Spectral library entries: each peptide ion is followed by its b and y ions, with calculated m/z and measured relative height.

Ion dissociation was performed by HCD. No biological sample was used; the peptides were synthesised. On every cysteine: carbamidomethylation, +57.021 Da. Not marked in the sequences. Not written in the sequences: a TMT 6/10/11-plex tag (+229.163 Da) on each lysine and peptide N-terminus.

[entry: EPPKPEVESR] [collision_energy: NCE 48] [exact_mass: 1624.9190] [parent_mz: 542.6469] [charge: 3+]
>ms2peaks
175.119; 0.60 [y1+]
262.151; 1.00 [y2+]
359.213; 0.84 [b1+]
391.194; 0.05 [y3+]
455.792; 0.35 [b4++]
456.266; 0.14 [b2+]
490.262; 0.20 [y4+]
537.311; 0.04 [y7++]
568.839; 0.19 [b6++]
585.838; 0.22 [y8++]
618.374; 0.03 [b7++]
619.305; 0.03 [y5+]
634.364; 0.21 [y9++]
716.357; 0.34 [y6+]
1073.615; 0.01 [y7+]
1170.668; 0.03 [y8+]
1267.721; 0.01 [y9+]

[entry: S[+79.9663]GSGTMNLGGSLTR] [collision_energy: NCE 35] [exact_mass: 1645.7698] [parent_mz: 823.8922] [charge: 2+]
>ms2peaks
175.119; 1.00 [y1+]
276.167; 0.14 [y2+]
389.251; 0.08 [y3+]
397.169; 0.27 [b1+]
409.230; 0.13 [y8++]
476.283; 0.03 [y4+]
533.304; 0.09 [y5+]
541.222; 0.04 [b3+]
590.326; 0.38 [y6+]
703.410; 0.22 [y7+]
817.453; 0.20 [y8+]
944.375; 0.10 [b7+]
948.493; 0.16 [y9+]
1049.541; 0.07 [y10+]
1106.562; 0.15 [y11+]
1193.594; 0.10 [y12+]
1250.616; 0.32 [y13+]

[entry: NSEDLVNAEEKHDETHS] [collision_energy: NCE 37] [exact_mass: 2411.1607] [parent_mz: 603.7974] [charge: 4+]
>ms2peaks
243.109; 0.12 [y2+]
344.156; 0.05 [y3+]
344.213; 0.04 [b1+]
431.245; 0.07 [b2+]
471.227; 0.01 [y10+++]
473.199; 0.03 [y4+]
509.241; 0.02 [y11+++]
541.775; 0.03 [y7++]
542.264; 0.03 [y12+++]
560.288; 0.08 [b3+]
588.226; 0.03 [y5+]
606.296; 0.04 [y8++]
618.301; 0.01 [y14+++]
670.818; 0.07 [y9++]
675.315; 1.00 [b4+]
706.336; 0.10 [y10++]
725.285; 0.04 [y6+]
763.358; 0.28 [y11++]
788.399; 0.50 [b5+]
812.892; 0.06 [y12++]
869.434; 0.02 [y13++]
887.467; 0.06 [b6+]
1001.510; 0.01 [b7+]

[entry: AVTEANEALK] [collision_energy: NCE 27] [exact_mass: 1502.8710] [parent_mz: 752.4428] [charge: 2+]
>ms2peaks
301.207; 0.80 [b1+]
376.276; 0.98 [y1+]
400.276; 1.00 [b2+]
489.360; 0.38 [y2+]
501.323; 0.33 [b3+]
560.397; 0.66 [y3+]
630.366; 0.64 [b4+]
689.440; 0.19 [y4+]
701.403; 0.35 [b5+]
803.482; 0.40 [y5+]
815.446; 0.19 [b6+]
874.520; 0.46 [y6+]
944.489; 0.44 [b7+]
1003.562; 0.25 [y7+]
1015.526; 0.33 [b8+]
1104.610; 0.56 [y8+]
1128.610; 0.34 [b9+]
1203.678; 0.32 [y9+]

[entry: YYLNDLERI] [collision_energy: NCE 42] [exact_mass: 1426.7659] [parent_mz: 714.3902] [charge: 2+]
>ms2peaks
132.102; 0.04 [y1+]
288.203; 0.30 [y2+]
393.234; 0.57 [b1+]
417.246; 0.81 [y3+]
530.330; 0.54 [y4+]
556.297; 0.68 [b2+]
645.357; 0.06 [y5+]
648.843; 0.05 [b8++]
669.381; 0.37 [b3+]
759.400; 0.14 [y6+]
783.424; 0.15 [b4+]
872.484; 0.10 [y7+]
898.451; 1.00 [b5+]
1011.535; 0.07 [b6+]
1035.547; 0.13 [y8+]
1140.578; 0.10 [b7+]

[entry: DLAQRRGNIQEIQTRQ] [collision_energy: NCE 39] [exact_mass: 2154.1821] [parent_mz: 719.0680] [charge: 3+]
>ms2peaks
147.076; 0.38 [y1+]
303.178; 0.15 [y2+]
345.197; 1.00 [b1+]
404.225; 0.24 [y3+]
407.243; 0.12 [b5++]
458.281; 0.35 [b2+]
485.293; 0.06 [b6++]
513.804; 0.09 [b7++]
529.318; 0.44 [b3+]
532.284; 0.21 [y4+]
570.825; 0.18 [b8++]
627.367; 0.18 [b9++]
645.368; 0.50 [y5+]
657.377; 0.26 [b4+]
671.863; 0.21 [y11++]
691.397; 0.12 [b10++]
749.914; 0.09 [y12++]
755.918; 0.35 [b11++]
774.410; 0.35 [y6+]
812.460; 0.29 [b12++]
813.478; 0.09 [b5+]
876.489; 0.18 [b13++]
902.469; 0.32 [y7+]
906.003; 0.35 [y15++]
927.013; 0.24 [b14++]
1015.553; 0.12 [y8+]
1129.596; 0.06 [y9+]
1186.617; 0.26 [y10+]

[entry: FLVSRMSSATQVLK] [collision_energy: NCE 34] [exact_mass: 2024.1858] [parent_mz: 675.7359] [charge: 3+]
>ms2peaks
245.184; 0.04 [y2++]
376.276; 1.00 [y1+]
377.239; 0.26 [b1+]
416.766; 0.18 [b5++]
489.360; 0.75 [y2+]
490.323; 0.10 [b2+]
525.802; 0.05 [b7++]
569.318; 0.05 [b8++]
588.428; 0.42 [y3+]
589.391; 0.21 [b3+]
604.837; 0.10 [b9++]
655.360; 0.69 [b10++]
716.487; 0.21 [y4+]
718.908; 0.11 [y11++]
719.390; 0.52 [b11++]
768.443; 0.18 [y12++]
768.924; 0.52 [b12++]
817.534; 0.14 [y5+]
824.984; 0.29 [y13++]
975.604; 0.05 [y7+]
1062.636; 0.04 [y8+]
1193.676; 0.08 [y9+]

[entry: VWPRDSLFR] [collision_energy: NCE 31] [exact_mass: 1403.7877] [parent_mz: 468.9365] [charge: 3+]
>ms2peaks
175.119; 0.91 [y1+]
261.655; 0.01 [y4++]
322.187; 0.17 [y2+]
329.239; 0.58 [b1+]
384.740; 0.37 [b4++]
397.219; 0.02 [y6++]
435.271; 0.16 [y3+]
442.253; 0.52 [b5++]
445.746; 0.18 [y7++]
485.769; 0.32 [b6++]
515.318; 1.00 [b2+]
522.303; 0.65 [y4+]
538.785; 0.29 [y8++]
542.311; 0.86 [b7++]
615.845; 0.89 [b8++]
637.330; 0.76 [y5+]
890.484; 0.03 [y7+]
1076.564; 0.02 [y8+]
1083.615; 0.05 [b7+]

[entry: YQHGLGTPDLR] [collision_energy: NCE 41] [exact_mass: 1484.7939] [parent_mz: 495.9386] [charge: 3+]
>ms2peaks
175.119; 0.42 [y1+]
250.645; 0.03 [y4++]
288.203; 1.00 [y2+]
329.680; 0.35 [y6++]
358.190; 0.36 [b4++]
393.234; 0.31 [b1+]
403.230; 0.02 [y3+]
414.732; 0.02 [y8++]
443.243; 0.05 [b6++]
483.262; 0.10 [y9++]
500.283; 0.07 [y4+]
521.292; 0.84 [b2+]
601.330; 0.01 [y5+]
658.352; 0.18 [y6+]
715.372; 0.06 [b4+]
771.436; 0.05 [y7+]
828.457; 0.11 [y8+]
965.516; 0.01 [y9+]

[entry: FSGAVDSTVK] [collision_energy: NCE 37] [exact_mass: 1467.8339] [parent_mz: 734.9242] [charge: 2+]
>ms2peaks
376.276; 1.00 [y1+]
377.239; 0.49 [b1+]
464.271; 0.25 [b2+]
475.344; 0.24 [y2+]
521.292; 0.20 [b3+]
576.392; 0.15 [y3+]
592.329; 0.40 [b4+]
663.424; 0.85 [y4+]
691.398; 0.25 [b5+]
778.451; 0.26 [y5+]
806.425; 0.69 [b6+]
877.519; 0.11 [y6+]
893.457; 0.13 [b7+]
994.504; 0.16 [b8+]
1005.578; 0.11 [y8+]
1092.610; 0.24 [y9+]
1093.573; 0.21 [b9+]

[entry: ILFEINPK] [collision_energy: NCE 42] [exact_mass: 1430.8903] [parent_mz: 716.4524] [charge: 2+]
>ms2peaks
343.254; 1.00 [b1+]
376.276; 0.02 [y1+]
456.338; 0.68 [b2+]
473.328; 0.15 [y2+]
603.407; 0.36 [b3+]
700.456; 0.30 [y4+]
732.449; 0.44 [b4+]
829.498; 0.14 [y5+]
959.576; 0.04 [b6+]
976.567; 0.16 [y6+]
1089.651; 0.13 [y7+]

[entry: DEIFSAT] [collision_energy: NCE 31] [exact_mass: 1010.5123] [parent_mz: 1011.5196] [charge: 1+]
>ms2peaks
345.197; 0.23 [b1+]
474.240; 1.00 [b2+]
587.324; 0.82 [b3+]
734.392; 0.64 [b4+]
821.424; 0.56 [b5+]
892.461; 0.28 [b6+]

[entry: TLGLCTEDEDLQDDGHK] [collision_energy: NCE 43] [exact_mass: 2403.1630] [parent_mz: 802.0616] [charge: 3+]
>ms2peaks
257.171; 0.26 [y2++]
285.682; 0.10 [y3++]
331.218; 0.35 [b1+]
343.195; 0.07 [y4++]
376.276; 1.00 [y1+]
400.709; 0.04 [y5++]
444.302; 0.29 [b2+]
464.738; 0.01 [y6++]
501.323; 0.99 [b3+]
513.335; 0.25 [y2+]
521.280; 0.02 [y7++]
570.356; 0.50 [y3+]
614.407; 0.72 [b4+]
685.383; 0.22 [y4+]
774.438; 0.34 [b5+]
800.410; 0.21 [y5+]
875.486; 0.13 [b6+]
928.469; 0.06 [y6+]
1004.528; 0.09 [b7+]
1041.553; 0.03 [y7+]
1119.555; 0.15 [b8+]
1248.598; 0.03 [b9+]
1363.625; 0.14 [b10+]